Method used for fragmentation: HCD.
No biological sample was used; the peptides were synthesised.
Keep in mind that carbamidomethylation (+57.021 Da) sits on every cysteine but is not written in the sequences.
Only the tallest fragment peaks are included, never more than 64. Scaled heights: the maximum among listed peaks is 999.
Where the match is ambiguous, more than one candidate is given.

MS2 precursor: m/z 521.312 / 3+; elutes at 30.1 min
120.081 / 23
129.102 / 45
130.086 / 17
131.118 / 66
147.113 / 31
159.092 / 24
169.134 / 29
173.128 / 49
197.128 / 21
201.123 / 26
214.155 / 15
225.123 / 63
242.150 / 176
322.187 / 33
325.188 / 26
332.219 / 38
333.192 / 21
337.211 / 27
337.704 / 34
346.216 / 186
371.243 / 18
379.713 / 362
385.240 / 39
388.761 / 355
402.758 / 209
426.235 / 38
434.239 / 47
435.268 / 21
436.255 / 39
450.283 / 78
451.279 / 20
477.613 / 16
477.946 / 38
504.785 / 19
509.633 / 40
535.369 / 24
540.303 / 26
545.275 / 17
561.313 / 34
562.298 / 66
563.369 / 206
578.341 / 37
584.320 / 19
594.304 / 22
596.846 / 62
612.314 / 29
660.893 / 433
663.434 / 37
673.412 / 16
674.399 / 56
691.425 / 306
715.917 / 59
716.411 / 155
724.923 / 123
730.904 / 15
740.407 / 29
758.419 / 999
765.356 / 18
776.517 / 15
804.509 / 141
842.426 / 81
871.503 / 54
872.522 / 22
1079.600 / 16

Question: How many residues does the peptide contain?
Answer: Residue count: 13.

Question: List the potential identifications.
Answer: IQKLAHIPVQTWK
Estimated probability: 0.99
Also possible: none

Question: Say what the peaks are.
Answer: 129.102 y1-H2O, 130.086 y1-NH3, 147.113 y1, 159.092 imm(W), 169.134 internal-PV-CO, 197.128 internal-PV, 214.155 a2, 225.123 b2-NH3, 242.150 b2, 322.187 internal-LAH, 325.188 internal-PVQ, 333.192 y2, 337.211 b6-H2O^2, 337.704 b6-NH3^2, 346.216 b6^2, 379.713 y6^2, 402.758 b7^2, 426.235 internal-PVQT, 434.239 y3, 435.268 internal-LAHI, 436.255 y7^2, 450.283 internal-KLAH, 451.279 b8^2, 504.785 y8^2, 540.303 y9^2, 545.275 y4-NH3, 562.298 y4, 596.846 y10^2, 612.314 internal-PVQTW, 660.893 y11^2, 663.434 a6, 673.412 b6-H2O, 674.399 b6-NH3, 691.425 b6, 715.917 y12-H2O^2, 716.411 y12-NH3^2, 724.923 y12^2, 740.407 y6-H2O, 758.419 y6, 776.517 a7, 804.509 b7, 871.503 y7, 1079.600 y9

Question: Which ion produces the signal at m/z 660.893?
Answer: At m/z 660.893 the ion is y11^2, which denotes the last 11 residues (KLAHIPVQTWK), charge 2+.

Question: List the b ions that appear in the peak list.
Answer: b2, b6, b7 and b8.

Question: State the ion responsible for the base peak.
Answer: The peak at m/z 758.419 belongs to y6, i.e. the last 6 residues (PVQTWK), charge 1+.